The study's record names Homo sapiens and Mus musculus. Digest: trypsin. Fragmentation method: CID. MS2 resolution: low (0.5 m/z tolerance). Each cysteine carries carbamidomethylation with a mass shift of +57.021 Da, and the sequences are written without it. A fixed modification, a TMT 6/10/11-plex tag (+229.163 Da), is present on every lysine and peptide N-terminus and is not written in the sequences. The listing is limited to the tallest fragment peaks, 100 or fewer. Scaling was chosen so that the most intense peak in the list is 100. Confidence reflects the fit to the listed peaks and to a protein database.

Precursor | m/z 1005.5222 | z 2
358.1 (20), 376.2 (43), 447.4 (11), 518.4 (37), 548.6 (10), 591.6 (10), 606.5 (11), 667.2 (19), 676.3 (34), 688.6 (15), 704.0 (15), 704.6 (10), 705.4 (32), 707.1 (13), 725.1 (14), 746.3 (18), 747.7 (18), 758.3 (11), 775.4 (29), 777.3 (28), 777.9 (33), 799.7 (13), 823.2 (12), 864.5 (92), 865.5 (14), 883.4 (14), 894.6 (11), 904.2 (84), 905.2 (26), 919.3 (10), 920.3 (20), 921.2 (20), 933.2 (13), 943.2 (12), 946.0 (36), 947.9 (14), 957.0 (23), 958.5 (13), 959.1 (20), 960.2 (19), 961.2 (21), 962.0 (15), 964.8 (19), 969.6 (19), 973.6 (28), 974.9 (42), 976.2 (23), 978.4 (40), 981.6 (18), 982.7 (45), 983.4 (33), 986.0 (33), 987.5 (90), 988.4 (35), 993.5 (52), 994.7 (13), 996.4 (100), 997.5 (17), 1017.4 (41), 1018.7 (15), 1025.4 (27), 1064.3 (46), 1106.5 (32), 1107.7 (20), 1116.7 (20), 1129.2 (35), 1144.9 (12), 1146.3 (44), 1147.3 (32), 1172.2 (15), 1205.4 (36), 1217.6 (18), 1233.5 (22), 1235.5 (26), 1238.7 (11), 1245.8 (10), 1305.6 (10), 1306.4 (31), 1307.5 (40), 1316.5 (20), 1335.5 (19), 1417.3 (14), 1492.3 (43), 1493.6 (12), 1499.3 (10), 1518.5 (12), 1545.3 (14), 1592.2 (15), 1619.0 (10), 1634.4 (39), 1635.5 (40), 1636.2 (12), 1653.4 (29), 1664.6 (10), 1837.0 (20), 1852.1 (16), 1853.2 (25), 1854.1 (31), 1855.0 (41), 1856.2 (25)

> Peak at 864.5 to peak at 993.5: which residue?
The residue matching the gap of 129.0 is glutamate (E), residue mass 129.0.

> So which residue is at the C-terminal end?
Lysine, symbol K.

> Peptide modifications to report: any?
No modification to report.

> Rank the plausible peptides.
QCWAELESTTQAK (confidence 0.99)

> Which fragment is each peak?
996.4 = parent-H2O++, 864.5 = y6, 904.2 = b5, 993.5 = y7, 1146.3 = b7, 376.2 = y1, 1017.4 = b6, 518.4 = b2, 676.3 = y4 or a3, 1147.3 = b7 M+1, 1106.5 = y8, 1306.4 = y10, 775.4 = b4, 777.3 = y5, 1235.5 = y9, 905.2 = b5 M+1, 1233.5 = b8, 358.1 = b1, 1316.5 = b9-H2O, 1217.6 = y9-H2O, 865.5 = y6 M+1, 758.3 = b4-NH3, 447.4 = y2

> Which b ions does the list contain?
b1, b2, b4, b5, b6, b7 and b8.